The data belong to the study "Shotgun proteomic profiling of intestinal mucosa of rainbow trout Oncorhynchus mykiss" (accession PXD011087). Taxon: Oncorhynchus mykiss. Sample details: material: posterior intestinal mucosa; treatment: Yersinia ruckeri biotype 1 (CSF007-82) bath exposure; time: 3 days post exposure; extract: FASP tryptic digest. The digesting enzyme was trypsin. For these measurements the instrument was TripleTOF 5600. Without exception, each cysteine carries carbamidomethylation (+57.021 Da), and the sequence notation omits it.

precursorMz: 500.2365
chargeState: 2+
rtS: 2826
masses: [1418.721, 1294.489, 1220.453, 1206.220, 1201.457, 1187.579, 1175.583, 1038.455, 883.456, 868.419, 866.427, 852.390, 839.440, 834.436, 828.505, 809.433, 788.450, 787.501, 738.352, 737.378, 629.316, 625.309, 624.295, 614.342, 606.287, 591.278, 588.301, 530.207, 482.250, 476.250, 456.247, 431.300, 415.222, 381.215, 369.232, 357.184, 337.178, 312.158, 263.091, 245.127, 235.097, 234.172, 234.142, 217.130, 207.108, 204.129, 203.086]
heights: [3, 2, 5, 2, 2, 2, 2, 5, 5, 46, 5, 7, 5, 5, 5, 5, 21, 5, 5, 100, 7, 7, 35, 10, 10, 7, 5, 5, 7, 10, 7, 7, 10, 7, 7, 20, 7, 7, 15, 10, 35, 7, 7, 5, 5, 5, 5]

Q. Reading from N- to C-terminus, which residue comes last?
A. Lysine, i.e. K.

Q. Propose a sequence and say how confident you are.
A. MMLENFSK
Probability: 0.99

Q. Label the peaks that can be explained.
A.
- y6, 737.38
- y7, 868.42
- a2, 235.10
- y5, 624.30
- b2, 263.09
- y5-H2O, 606.29
- y3, 381.22
- y2, 234.14

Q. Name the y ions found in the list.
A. y2, y3, y5, y6 and y7.